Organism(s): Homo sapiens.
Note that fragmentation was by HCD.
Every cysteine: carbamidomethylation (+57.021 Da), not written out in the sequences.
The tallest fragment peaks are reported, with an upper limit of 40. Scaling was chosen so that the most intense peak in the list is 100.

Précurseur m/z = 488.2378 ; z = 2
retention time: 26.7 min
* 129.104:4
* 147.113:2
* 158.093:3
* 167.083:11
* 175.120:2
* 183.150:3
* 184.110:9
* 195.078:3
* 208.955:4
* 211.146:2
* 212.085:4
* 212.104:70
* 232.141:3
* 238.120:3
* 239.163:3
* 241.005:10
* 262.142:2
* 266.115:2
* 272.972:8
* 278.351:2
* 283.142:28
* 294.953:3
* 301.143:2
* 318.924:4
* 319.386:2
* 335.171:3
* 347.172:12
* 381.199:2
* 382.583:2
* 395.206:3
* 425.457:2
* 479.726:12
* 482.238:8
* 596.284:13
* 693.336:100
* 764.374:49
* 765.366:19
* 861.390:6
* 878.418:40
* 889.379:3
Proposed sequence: PNAPNSYGR (prob. 99%)
Mods: none; Calculated monoisotopic mass: 974.4570 Da; From protein: Cyclin-dependent kinase inhibitor 2A (CDKN2A, P42771); Protein positions: 38-46; Taxon: Homo sapiens; Order not fixed by the main ion series: none
Marked peaks:
- 158.093: y1-NH3
- 175.120: y1
- 184.110: a2
- 195.078: b2-NH3
- 212.104: b2
- 232.141: y2
- 266.115: b3-NH3
- 283.142: b3
- 347.172: y6^2
- 395.206: y3
- 479.726: precursor-NH3^2
- 482.238: y4
- 596.284: y5
- 693.336: y6
- 764.374: y7
- 861.390: y8-NH3
- 878.418: y8